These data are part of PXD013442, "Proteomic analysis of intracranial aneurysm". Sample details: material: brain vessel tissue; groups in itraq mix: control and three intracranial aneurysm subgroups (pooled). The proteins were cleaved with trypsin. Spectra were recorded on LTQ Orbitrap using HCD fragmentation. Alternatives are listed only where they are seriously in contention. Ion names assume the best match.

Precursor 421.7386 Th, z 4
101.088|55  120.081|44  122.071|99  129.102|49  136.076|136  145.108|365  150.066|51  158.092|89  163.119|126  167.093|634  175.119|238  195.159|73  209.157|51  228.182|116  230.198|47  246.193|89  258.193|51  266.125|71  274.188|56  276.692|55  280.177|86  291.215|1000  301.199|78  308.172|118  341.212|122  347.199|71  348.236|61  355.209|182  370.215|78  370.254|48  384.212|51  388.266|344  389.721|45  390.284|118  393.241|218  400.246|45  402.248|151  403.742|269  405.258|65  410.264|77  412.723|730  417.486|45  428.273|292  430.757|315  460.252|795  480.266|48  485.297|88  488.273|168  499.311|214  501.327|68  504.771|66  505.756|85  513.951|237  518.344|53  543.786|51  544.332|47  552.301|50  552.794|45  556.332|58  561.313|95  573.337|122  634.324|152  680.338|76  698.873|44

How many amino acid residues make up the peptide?
9 residues.

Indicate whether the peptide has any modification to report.
Yes. On the peptide: an iTRAQ 4-plex tag on the N-terminus, an iTRAQ 4-plex tag on K1, carbamidomethylation on E5 and an iTRAQ 4-plex tag on K8.

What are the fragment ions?
175.119 [y1], 430.757 [y5++], 488.273 [y6++], 552.794 [y7++], 634.324 [y8++], 209.157 [b1++], 355.209 [b3++], 412.723 [b4++], 505.756 [b5++], 158.092 [y1-NH3], 544.332 [y3-NH3], 543.786 [y7-H2O++], 417.486 [prec-NH3++++], 136.076 [imm(Y)], 145.108 [tag ion]

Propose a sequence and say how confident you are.
(+144.10)-K(+144.10)YEDE(+57.02)INK(+144.10)R
Confidence: 0.90
Lower-ranked matches: none in contention